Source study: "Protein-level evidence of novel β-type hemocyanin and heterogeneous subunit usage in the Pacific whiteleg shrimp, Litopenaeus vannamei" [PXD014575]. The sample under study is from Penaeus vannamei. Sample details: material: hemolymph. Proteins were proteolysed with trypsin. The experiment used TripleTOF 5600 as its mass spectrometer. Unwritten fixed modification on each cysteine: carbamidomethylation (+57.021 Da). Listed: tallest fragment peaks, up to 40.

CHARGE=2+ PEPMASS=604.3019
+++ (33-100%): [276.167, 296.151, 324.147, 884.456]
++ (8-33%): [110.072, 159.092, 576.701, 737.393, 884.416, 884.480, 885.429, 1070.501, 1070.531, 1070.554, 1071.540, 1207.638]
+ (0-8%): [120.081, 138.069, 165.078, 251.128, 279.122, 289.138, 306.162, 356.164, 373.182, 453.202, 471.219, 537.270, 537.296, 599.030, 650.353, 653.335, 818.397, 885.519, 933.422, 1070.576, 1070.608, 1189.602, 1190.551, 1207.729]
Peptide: HWFSLFNTR
Match confidence: 99%
Modifications: none | Formula: C58H78N16O13 | Precursor mass error: -3.5 ppm | Intensity explained: 63% | Bonds covered: 7 of 8
Identified fragments:
ion	m/z
imm(H)	110.072
imm(F)	120.081
imm(W)	159.092
y2	276.167
a2	296.151
b2	324.147
y3-NH3	373.182
b3-H2O	453.202
b3	471.219
y4	537.270
y5	650.353
y6	737.393
b6	818.397
y7	884.456
y8	1070.531